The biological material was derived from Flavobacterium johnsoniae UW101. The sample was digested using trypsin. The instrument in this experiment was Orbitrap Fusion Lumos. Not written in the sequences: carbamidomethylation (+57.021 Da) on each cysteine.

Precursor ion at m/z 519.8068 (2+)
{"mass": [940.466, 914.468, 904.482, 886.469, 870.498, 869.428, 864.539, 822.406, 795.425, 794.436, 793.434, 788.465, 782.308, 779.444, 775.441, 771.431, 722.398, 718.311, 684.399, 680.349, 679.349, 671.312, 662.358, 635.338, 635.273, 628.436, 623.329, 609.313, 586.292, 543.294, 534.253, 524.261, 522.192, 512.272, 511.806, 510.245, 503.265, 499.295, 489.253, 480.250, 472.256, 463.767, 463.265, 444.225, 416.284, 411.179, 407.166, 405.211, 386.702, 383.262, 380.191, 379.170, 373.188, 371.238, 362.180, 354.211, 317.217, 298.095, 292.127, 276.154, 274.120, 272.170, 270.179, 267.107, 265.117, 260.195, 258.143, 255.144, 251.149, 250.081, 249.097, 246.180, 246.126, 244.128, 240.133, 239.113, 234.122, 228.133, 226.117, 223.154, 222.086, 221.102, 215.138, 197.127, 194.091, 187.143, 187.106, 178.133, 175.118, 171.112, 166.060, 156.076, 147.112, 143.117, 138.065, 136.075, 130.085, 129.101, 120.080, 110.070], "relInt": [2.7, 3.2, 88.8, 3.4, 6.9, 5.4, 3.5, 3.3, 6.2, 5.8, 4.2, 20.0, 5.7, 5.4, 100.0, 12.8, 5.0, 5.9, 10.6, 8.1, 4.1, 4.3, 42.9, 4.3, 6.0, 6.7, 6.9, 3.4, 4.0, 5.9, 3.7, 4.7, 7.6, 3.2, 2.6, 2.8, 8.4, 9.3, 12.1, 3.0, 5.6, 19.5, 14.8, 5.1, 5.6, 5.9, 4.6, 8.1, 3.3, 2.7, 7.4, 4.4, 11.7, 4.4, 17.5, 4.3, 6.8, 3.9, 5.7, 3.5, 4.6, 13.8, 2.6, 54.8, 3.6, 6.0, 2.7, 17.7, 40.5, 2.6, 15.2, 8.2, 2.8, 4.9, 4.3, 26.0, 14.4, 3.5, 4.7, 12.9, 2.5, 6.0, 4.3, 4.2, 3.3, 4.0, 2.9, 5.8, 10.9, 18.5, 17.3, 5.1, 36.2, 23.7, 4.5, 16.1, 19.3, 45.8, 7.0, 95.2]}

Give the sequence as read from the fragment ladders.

The precursor is at m/z 519.8068, its charge is 2+, and its neutral mass is 1037.599 Da.

y ladder (C-terminus first), start = water + proton (19.018):
y1 147.112: +128.094 = K
y2 246.180: +99.068 = V
y3 317.217: +71.037 = A
y4 416.284: +99.067 = V
y6 628.436: +212.152 = tentatively L/I + V, order unknown
y7 788.465: +160.029 = C(+57.02)
Delta mass, final y ion to intact peptide (MH+): 250.14 = tentatively H + L/I, order unknown

Reading from the N-terminal end, the b series starts at a proton (1.007):
b2 251.149: +250.142 = tentatively H + L/I, order unknown
b3 411.179: +160.030 = C(+57.02)
b4 524.261: +113.082 = L/I
b5 623.329: +99.068 = V
b6 722.398: +99.069 = V
b7 793.434: +71.036 = A
Gap between the last b ion and the whole peptide (MH+, less water): 227.16 = tentatively K + V, order unknown

Result: [250.142 Da]CLVVAVK, incomplete where a mass is shown. Leu and Ile weigh the same, so both are written L.

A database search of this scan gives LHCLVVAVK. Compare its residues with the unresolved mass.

LH accounts for the 250.142 gap (calc. 250.143).
Whole peptide: calculated 1037.606 Da, measured 1037.599.

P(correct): 0.99
Interpreted peaks: 110.070: immonium H, 129.101: y1-H2O, 251.149: b2, 147.112: y1, 788.465: y7, 130.085: y1-NH3, 463.265: y8^2, 223.154: a2, 771.431: y7-NH3, 373.188: int. CLV, 246.180: y2, 623.329: b5, 317.217: y3, 628.436: y6, 411.179: b3, 416.284: y4, 472.256: int. CLVV, 722.398: b6, 524.261: b4, 793.434: b7, 510.245: int. HCLV, 383.262: int. LVVA, 270.179: int. VVA